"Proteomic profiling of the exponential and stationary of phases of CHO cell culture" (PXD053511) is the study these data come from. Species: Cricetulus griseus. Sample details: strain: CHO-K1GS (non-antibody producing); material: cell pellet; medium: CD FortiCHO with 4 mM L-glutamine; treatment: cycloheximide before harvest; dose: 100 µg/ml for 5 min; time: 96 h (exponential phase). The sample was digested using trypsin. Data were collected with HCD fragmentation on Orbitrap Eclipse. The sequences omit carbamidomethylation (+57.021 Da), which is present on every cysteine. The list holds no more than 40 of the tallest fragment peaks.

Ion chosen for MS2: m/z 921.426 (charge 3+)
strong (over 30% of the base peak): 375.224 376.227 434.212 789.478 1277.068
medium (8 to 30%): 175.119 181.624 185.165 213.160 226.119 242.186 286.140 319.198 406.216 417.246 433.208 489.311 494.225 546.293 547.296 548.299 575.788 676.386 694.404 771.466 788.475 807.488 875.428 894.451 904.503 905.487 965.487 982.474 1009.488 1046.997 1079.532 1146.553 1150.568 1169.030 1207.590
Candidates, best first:
* GQGYGFKEEYEALPEGQTASWDTAK | about even, 50%
Observed mass: 2761.256 Da
Fragment annotation:
- 319.198: y3
- 434.212: b8++